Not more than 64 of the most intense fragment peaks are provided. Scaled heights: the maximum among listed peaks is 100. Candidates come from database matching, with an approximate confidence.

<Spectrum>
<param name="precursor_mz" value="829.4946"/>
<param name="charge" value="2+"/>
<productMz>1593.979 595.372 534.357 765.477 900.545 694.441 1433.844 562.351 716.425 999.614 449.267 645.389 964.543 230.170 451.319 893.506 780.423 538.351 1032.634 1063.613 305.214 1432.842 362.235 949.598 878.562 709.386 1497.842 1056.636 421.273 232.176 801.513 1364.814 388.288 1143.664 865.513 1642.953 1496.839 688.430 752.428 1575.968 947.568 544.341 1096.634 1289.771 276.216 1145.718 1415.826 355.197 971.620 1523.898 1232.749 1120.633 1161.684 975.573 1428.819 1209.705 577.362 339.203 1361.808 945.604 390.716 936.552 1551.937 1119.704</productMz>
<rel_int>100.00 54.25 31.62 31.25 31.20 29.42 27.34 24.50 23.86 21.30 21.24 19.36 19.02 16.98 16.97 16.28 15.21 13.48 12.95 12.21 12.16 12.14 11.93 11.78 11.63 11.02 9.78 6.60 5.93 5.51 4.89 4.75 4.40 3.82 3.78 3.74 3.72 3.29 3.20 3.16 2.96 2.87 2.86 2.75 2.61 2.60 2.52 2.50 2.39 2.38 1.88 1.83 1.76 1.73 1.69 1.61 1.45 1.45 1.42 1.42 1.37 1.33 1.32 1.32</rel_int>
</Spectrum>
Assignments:
y1 451.319
y2 538.351
y3 595.372
y4 694.441
y5 765.477
y6 878.562
y7 949.598
y8 1096.634
b1 362.235
b2 449.267
b3 562.351
b4 709.386
b5 780.423
b6 893.506
b7 964.543
b8 1063.613
b9 1120.633
y3-H2O 577.362
y8-CH4SO 1032.634
y9-CH4SO 1145.718
y10-CH4SO 1232.749
b3-H2O 544.341
b4-CH4SO 645.389
b5-CH4SO 716.425
b7-CH4SO 900.545
b8-CH4SO 999.614
b9-CH4SO 1056.636
b10-CH4SO 1143.664
a2 421.273
a3 534.357
a5 752.428
a6 865.513
a7 936.552
tag ion 305.214
Suggested sequence: [TMTpro]-GSIM[Oxidation]ALAVGSK[TMTpro] (0.99)
Elemental formula: C60[13C]14H130N14[15N]4O21S
Monoisotopic mass: 1656.9730 Da
Precursor mass error: +1.0 ppm
Share of listed intensity explained: 68%
Bonds covered: 10 of 10
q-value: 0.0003
Protein match: Collagen alpha-3(VI) chain (Col6a3, E9PWQ3)
Organism: Mus musculus
Neutral mass: 1656.975 Da
Order taken from the database: none

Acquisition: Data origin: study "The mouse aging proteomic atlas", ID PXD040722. The sample under study is from Mus musculus. Conditions of this sample: strain: C57BL/6J; genotype: wild type; mixed in run: ages 6, 15, 24 and 30 months. Digestion enzyme: trypsin. MS used: Orbitrap Fusion Lumos.